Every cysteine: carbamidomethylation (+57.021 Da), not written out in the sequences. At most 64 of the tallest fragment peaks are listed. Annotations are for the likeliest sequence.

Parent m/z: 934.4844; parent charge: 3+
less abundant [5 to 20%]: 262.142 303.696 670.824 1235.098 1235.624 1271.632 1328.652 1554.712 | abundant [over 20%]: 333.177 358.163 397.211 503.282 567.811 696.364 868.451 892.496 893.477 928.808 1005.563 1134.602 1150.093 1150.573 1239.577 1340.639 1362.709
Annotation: 262.142 is y2; 333.177 is y3; 503.282 is y5; 868.451 is y8; 1239.577 is y11; 1340.639 is y12; 670.824 is y12^2; 1554.712 is y14; 696.364 is b6; 397.211 is b7^2; 892.496 is b8; 1005.563 is b9; 1134.602 is b10; 567.811 is b10^2; 1362.709 is b12; 1150.093 is b20^2; 928.808 is parent-NH3^3
Best match: RLPEEAPVIELDVTNQEHLDGLADK
Estimated probability: 0.99
Error: +2.5 ppm
Observed mass: 2800.431 Da
Order not fixed by the main ion series: R1-A6, N15-E17, H18-D20, G21-L22, D24-K25

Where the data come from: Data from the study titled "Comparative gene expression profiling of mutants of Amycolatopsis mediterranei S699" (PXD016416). The sample derives from Amycolatopsis mediterranei S699. Experimental condition: material: cells. Digestion was done with trypsin. Acquisition instrument: Q Exactive.